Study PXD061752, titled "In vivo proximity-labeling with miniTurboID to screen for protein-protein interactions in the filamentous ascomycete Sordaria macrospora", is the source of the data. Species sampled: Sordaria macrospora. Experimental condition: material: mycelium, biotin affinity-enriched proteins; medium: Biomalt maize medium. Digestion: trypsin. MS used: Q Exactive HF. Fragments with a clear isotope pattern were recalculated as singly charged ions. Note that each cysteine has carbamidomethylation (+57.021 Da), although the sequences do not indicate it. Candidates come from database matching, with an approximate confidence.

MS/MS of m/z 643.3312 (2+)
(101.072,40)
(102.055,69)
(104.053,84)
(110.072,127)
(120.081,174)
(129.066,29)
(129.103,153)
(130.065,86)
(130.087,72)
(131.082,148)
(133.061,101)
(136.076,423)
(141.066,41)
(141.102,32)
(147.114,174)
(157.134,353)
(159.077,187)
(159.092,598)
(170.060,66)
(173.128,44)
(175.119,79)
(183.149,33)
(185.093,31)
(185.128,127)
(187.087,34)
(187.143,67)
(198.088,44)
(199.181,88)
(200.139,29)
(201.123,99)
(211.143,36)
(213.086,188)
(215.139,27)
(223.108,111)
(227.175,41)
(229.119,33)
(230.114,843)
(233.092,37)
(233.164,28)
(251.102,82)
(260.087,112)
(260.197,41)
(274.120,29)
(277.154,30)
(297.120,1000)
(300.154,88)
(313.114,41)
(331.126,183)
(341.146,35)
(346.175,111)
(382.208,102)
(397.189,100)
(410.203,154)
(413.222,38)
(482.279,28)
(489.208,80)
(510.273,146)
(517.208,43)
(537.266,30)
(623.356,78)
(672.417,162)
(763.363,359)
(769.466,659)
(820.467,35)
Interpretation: ASGDWPPMAILK
Est. probability: 98%
Calculated mass: 1284.6536 Da
Precursor error: -4.5 ppm
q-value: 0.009
From protein: C2H2-type domain-containing protein (SMACR_00463, A0A8S8ZPJ8)
Location: 954-965
Species: Sordaria macrospora
Explained peaks: [(104.053, "imm(M)"), (129.103, "y1-H2O"), (130.087, "y1-NH3"), (131.082, "a2"), (141.066, "b2-H2O"), (147.114, "y1"), (159.077, "b2"), (159.092, "imm(W)"), (198.088, "b3-H2O"), (260.087, "internal SGD"), (260.197, "y2"), (313.114, "b4-H2O"), (331.126, "b4"), (413.222, "internal PMAI"), (489.208, "a5"), (510.273, "internal PPMAI"), (517.208, "b5"), (672.417, "y6"), (769.466, "y7")]